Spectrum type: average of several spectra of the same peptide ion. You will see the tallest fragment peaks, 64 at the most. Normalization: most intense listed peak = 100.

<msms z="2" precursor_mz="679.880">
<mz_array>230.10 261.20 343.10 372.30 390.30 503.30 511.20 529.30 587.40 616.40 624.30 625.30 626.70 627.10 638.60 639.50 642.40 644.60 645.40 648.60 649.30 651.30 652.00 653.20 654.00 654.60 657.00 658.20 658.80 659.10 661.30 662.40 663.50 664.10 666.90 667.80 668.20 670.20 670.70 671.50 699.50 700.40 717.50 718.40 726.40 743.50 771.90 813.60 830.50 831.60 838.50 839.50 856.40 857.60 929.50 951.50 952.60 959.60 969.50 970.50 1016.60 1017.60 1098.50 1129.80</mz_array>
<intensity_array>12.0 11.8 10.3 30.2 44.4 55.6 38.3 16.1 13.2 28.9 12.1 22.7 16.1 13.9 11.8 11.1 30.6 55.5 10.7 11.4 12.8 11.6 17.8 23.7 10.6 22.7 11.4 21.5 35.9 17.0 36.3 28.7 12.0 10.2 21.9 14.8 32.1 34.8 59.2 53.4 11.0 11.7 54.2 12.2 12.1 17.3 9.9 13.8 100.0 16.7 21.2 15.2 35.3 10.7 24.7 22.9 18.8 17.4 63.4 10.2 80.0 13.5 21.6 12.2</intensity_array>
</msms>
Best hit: DNISVITLLENK
ID confidence: high
Chemical formula: C59H103N15O21; Calculated monoisotopic mass: 1357.7453 Da; Bond coverage: 9 of 11; Protein match: CCR4-Not complex 3'-5'-exoribonuclease subunit Ccr4 (ccr4, O74874); Protein positions: 474-485; Residues the ladder does not order: D1-N2, N11-K12
Assignments:
| m/z | ion |
|---|---|
| 261.20 | y_2 |
| 390.30 | y_3 |
| 503.30 | y_4 |
| 616.40 | y_5 |
| 717.50 | y_6 |
| 830.50 | y_7 |
| 929.50 | y_8 |
| 1016.60 | y_9 |
| 1129.80 | y_10 |
| 230.10 | b_2 |
| 343.10 | b_3 |
| 529.30 | b_5 |
| 642.40 | b_6 |
| 743.50 | b_7 |
| 856.40 | b_8 |
| 969.50 | b_9 |
| 1098.50 | b_10 |
| 700.40 | y_6-NH3 |
| 511.20 | b_5-H2O |
| 624.30 | b_6-H2O |
| 625.30 | b_6-NH3 |
| 726.40 | b_7-NH3 |
| 838.50 | b_8-H2O |
| 951.50 | b_9-H2O |
| 670.70 | parent-H2O++ |
| 718.40 | y_6 iso1 |
| 831.60 | y_7 iso1 |
| 857.60 | b_8 iso1 |
| 970.50 | b_9 iso1 |
| 1017.60 | y_9 iso1 |

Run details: Sample origin: Schizosaccharomyces pombe. Peptide fragmentation: CID. The fragment scans are low resolution (about ±0.5 m/z).